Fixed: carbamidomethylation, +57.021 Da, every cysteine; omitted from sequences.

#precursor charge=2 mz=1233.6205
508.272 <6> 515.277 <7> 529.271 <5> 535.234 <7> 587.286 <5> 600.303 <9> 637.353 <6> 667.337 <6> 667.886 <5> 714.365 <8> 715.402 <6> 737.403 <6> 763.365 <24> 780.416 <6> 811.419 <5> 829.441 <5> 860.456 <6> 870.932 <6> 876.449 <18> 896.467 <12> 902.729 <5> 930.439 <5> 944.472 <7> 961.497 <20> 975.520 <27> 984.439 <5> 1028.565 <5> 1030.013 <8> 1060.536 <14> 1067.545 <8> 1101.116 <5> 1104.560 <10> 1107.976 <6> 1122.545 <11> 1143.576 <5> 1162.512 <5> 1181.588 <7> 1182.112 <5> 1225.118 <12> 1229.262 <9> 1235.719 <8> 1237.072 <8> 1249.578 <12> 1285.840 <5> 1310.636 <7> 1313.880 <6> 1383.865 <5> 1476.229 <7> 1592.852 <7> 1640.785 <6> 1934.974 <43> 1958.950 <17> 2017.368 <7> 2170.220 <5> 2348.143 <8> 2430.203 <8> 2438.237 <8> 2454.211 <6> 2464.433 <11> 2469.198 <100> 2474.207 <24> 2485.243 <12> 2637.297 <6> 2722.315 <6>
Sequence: LM(+15.99)EPIYLVEIQCPEQVVGGIY - 85% / LMEP(+15.99)IYLVEIQCPEQVVGGIY - 5%
Chemical formula: C112H176N24O34S2; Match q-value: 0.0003; Taxon: Mus musculus
Peaks accounted for for the first candidate: y5 = 508.27, b5 = 600.30, internal PIYLVE = 715.40, b6 = 763.37, b7 = 876.45, y9-NH3 = 944.47, y9 = 961.50, b8 = 975.52, b9 = 1104.56, y11 = 1249.58, b16 = 1958.95

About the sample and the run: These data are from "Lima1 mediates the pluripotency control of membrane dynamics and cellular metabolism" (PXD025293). The sample was obtained from Mus musculus. Experimental condition: treatment: proximity-dependent biotinylation of Lima1 interactors; extract: anti-biotin antibody enrichment of biotinylated peptides. The peptides result from digestion with trypsin. Run on timsTOF Pro. Fragment peaks have been charge-reduced to 1+ wherever their charge could be determined.